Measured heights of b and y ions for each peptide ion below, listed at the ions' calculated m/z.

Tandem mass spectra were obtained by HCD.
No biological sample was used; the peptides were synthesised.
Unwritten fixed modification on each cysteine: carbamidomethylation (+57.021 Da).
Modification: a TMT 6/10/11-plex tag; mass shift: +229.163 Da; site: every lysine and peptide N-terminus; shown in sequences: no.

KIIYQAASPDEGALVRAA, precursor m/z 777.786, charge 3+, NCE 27
1227.633 (13%) y(13)
1156.596 (20%) y(12)
1085.559 (27%) y(11)
998.527 (47%) y(10)
837.977 (7%) b(11)^2
786.447 (33%) y(8)
773.456 (40%) b(10)^2
667.416 (100%) b(8)^2
657.404 (13%) y(7)
623.900 (80%) b(7)^2
588.381 (67%) b(6)^2
552.863 (53%) b(5)^2
543.283 (13%) y(11)^2
499.767 (27%) y(10)^2
488.833 (27%) b(4)^2
407.302 (33%) b(3)^2
350.760 (7%) b(2)^2

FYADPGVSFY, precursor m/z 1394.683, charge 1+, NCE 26
1213.609 (6%) b(9)
1066.541 (7%) b(8)
979.509 (16%) b(7)
880.440 (5%) b(6)
823.419 (1%) b(5)
726.366 (100%) b(4)
669.324 (9%) y(6)
611.339 (8%) b(3)
540.302 (5%) b(2)
377.239 (3%) b(1)

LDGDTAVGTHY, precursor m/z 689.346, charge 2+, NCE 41
1059.552 (6%) b(9)
958.504 (33%) b(8)
901.483 (27%) b(7)
802.414 (100%) b(6)
731.377 (69%) b(5)
630.330 (99%) b(4)
576.278 (3%) y(5)
515.303 (10%) b(3)
477.209 (7%) y(4)
458.281 (47%) b(2)
420.188 (4%) y(3)
343.254 (18%) b(1)
319.140 (48%) y(2)
182.081 (3%) y(1)

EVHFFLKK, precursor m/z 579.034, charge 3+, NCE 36
1277.813 (4%) y(6)
1140.755 (20%) y(5)
1002.561 (15%) b(6)
993.686 (34%) y(4)
889.477 (23%) b(5)
846.618 (21%) y(3)
742.409 (31%) b(4)
733.534 (22%) y(2)
688.945 (69%) y(7)^2
680.413 (31%) b(7)^2
639.410 (100%) y(6)^2
595.340 (68%) b(3)
570.881 (74%) y(5)^2
497.347 (48%) y(4)^2
458.281 (69%) b(2)
445.242 (8%) b(5)^2
423.812 (19%) y(3)^2
376.276 (94%) y(1)
371.708 (13%) b(4)^2
367.270 (10%) y(2)^2
359.213 (87%) b(1)
298.174 (19%) b(3)^2

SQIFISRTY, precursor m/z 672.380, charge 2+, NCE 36
1027.557 (19%) y(8)
905.529 (18%) b(6)
899.499 (15%) y(7)
818.497 (38%) b(5)
786.414 (26%) y(6)
705.413 (100%) b(4)
639.346 (10%) y(5)
581.843 (13%) b(8)^2
558.345 (92%) b(3)
531.319 (33%) b(7)^2
526.262 (13%) y(4)
445.261 (62%) b(2)
439.230 (6%) y(3)
317.202 (30%) b(1)
283.129 (23%) y(2)
182.081 (15%) y(1)